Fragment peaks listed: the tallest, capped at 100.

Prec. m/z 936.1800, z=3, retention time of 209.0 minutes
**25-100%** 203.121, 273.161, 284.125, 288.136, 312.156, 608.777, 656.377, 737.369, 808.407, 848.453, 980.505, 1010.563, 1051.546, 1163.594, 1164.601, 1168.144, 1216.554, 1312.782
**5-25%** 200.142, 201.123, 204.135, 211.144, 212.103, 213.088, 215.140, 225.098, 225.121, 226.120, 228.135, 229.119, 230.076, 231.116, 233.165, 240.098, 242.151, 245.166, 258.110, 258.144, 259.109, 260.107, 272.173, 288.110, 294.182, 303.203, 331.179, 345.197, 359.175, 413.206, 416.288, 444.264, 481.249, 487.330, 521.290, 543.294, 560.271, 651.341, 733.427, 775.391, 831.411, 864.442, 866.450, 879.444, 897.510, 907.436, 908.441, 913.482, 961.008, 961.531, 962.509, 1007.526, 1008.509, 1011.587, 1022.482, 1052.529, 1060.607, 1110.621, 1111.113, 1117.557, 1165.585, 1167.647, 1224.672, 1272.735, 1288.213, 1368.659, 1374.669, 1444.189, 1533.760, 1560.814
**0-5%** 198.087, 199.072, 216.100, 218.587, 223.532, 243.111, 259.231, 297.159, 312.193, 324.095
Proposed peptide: VMGALNTVVENLHDPDKVSSVLALVGK at M+1, probability 0.85
Modified residues: none; Molecular formula: C123H209N33O39S; Calculated mass: 2804.5106 Da; Backbone bonds with an ion: 12 of 26; Protein: Cytoglobin (CYGB, Q8WWM9); Location: 85-111; Measured neutral mass: 2805.518 Da (M+1 peak)
Peak identities:
204.135,y2
303.203,y3
416.288,y4
487.330,y5
1312.782,y13
961.008,y18(2+)
1010.563,y19(2+)
1110.621,y21(2+)
1167.647,y22(2+)
1288.213,y25(2+)
231.116,b2
288.136,b3
359.175,b4
203.121,a2
331.179,a4
242.151,int GAL
260.107,int MGA
1168.144,y22(2+) M+1

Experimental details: Species sampled: Homo sapiens. Recorded for this sample: material: colon mucosa biopsy (sigmoid); clinical group: healthy control; method: nanoLC C18, Q Exactive Plus, positive DDA, label-free. Digestion protease: trypsin. Spectra were acquired by HCD fragmentation.